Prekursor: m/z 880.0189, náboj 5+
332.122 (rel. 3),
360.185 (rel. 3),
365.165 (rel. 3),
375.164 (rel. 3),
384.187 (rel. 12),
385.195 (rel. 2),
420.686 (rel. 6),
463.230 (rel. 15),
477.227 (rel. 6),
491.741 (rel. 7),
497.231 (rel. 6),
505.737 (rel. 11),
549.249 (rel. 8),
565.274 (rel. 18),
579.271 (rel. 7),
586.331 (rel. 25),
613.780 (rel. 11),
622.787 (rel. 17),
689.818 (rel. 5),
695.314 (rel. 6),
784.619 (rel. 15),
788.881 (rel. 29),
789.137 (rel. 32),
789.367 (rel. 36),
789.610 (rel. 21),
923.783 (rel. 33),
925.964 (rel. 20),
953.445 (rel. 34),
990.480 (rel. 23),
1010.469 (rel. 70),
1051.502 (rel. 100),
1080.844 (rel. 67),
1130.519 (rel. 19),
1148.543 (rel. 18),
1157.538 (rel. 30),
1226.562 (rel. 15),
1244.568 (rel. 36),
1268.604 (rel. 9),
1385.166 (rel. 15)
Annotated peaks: 925.964 is y16^2; 1385.166 is y24^2; 923.783 is y24^3; 1051.502 is y28^3; 1148.543 is y31^3; 420.686 is b8^2; 953.445 is b9; 477.227 is b9^2; 1010.469 is b10; 505.737 is b10^2; 1157.538 is b11; 579.271 is b11^2; 1244.568 is b12; 622.787 is b12^2; 497.231 is b10-17^2; 1226.562 is b12-18; 613.780 is b12-18^2; 384.187 is int PSAQ
Rank 1: FGSPHADQLGFSPSAQPHGHTFNQSSSSQWRQDALSSQRK, toss-up
Precursor neutral mass: 4395.058 Da

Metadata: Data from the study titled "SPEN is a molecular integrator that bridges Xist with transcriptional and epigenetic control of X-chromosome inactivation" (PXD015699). Organism of origin: Mus musculus. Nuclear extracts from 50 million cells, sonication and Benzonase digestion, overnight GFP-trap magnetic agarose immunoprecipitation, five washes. The sample: material: nuclear extract; extract: GFP-trap immunoprecipitate. Digestion was done with trypsin. Fragmentation was carried out by HCD, with Q Exactive HF-X as the instrument.